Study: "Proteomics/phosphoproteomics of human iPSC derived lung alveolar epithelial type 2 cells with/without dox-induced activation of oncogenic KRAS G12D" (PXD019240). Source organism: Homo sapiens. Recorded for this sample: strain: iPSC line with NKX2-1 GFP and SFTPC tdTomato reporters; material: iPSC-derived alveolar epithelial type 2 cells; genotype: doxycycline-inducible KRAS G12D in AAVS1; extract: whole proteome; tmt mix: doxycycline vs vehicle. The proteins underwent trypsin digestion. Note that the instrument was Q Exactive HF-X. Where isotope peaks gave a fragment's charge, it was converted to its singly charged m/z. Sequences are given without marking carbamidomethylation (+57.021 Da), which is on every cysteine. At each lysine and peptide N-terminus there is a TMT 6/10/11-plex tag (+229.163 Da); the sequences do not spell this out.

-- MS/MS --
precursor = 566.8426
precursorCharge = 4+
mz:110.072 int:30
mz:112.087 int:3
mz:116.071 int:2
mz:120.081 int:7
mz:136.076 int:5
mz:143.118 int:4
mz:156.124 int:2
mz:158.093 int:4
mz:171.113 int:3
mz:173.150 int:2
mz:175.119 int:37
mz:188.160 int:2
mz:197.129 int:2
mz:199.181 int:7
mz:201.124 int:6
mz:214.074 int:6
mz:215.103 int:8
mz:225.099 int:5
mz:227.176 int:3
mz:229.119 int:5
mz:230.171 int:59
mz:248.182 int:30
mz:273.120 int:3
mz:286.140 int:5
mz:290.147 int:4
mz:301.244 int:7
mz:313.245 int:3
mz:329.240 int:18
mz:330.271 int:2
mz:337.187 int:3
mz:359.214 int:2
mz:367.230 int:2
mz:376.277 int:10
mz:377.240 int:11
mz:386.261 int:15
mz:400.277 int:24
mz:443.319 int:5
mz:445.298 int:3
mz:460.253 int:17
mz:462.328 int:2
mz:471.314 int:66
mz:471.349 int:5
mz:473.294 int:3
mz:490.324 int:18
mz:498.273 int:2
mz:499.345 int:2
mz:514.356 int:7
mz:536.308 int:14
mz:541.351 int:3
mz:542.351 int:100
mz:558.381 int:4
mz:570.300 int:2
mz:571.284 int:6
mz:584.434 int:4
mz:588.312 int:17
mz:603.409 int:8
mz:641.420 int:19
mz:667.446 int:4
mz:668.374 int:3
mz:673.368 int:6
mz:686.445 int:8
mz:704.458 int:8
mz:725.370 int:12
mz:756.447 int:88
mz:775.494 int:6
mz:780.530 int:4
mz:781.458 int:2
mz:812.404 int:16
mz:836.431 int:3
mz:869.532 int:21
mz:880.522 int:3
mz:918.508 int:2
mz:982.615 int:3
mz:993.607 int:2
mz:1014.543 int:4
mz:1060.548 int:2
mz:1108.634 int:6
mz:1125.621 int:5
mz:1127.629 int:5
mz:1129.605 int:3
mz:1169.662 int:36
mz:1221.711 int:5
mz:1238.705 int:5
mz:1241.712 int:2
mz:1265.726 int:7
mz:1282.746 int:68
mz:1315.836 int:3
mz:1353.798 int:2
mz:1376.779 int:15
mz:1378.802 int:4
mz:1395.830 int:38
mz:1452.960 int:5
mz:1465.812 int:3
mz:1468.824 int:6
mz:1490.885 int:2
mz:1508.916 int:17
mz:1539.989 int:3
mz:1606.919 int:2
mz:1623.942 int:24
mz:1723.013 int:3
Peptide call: VAAAVDLIIKSHQGLDR
Estimated probability: 99%
Error: -0.2 ppm
Share of listed intensity explained: 75%
Bond coverage: 15 of 16
Protein match: Fatty acid synthase (FASN, P49327)
Taxon: Homo sapiens
Observed mass: 2263.341 Da
Stretches of unproven order: G14-L15
Assignments:
H immonium	110.072
R-NH3 immonium	112.087
int AV-CO	143.118
y1-NH3	158.093
int AV	171.113
y1	175.119
int LI-CO	199.181
int DL-CO	201.124
int VD	215.103
int SH	225.099
int LI	227.176
int DL	229.119
tag ion	230.171
y2-NH3	273.120
int AVD	286.140
y2	290.147
a1	301.244
b1	329.240
b2	400.277
a3	443.319
int KS	445.298
y4	460.253
b3	471.314
int IK	471.349
a4	514.356
b4	542.351
int IKS	558.381
y5-H2O	570.300
y5-NH3	571.284
int IIK	584.434
y5	588.312
b5	641.420
y6	725.370
b6	756.447
y7	812.404
b7	869.532
b8	982.615
y8	1169.662
y9-NH3	1265.726
y9	1282.746
y10-NH3	1378.802
y10	1395.830
b10	1452.960
y11	1508.916
b11	1539.989
y12-NH3	1606.919
y12	1623.942
y13	1723.013